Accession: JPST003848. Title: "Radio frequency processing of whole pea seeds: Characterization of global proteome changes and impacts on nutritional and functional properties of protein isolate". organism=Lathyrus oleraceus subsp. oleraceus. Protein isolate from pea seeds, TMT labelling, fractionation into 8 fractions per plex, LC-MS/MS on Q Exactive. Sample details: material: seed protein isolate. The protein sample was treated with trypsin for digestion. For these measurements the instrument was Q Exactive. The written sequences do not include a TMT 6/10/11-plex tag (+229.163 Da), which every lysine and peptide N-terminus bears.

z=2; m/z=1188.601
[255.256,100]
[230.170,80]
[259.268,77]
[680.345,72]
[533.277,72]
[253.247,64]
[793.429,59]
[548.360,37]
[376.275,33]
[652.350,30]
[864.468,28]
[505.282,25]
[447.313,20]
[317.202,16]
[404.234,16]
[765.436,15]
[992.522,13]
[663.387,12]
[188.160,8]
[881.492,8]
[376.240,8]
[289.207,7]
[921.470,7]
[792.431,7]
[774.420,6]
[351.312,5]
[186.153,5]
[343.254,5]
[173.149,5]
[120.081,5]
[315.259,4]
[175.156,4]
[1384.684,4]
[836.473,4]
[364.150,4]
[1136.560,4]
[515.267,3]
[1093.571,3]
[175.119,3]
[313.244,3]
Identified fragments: 376.275 -> y1 +K; 447.313 -> y2 +A; 548.360 -> y3 +T; 663.387 -> y4 +D; 792.431 -> y5 +E; 921.470 -> y6 +E; 1136.560 -> y8 +NT; 1384.684 -> y10 +TF; 317.202 -> b1 +S; 404.234 -> b2 +S; 533.277 -> b3 +E; 680.345 -> b4 +F; 793.429 -> b5 +L; 864.468 -> b6 +A; 992.522 -> b7 +Q; 1093.571 -> b8 +T; 774.420 -> y5-H2O; 515.267 -> b3-H2O; 289.207 -> a1; 376.240 -> a2; 505.282 -> a3; 652.350 -> a4; 765.436 -> a5; 836.473 -> a6; 364.150 -> int SEF; 120.081 -> imm F; 230.170 -> intact tag
Best candidate: SSEFLAQTFNTEEDTAK
Assignment confidence: 99%
Molecular formula: C98[13C]8H164N22[15N]2O37
Theoretical neutral mass: 2375.1898 Da
Explained intensity: 67%
Backbone bonds with an ion: 15 of 16
Specificity: one end was not made by the enzyme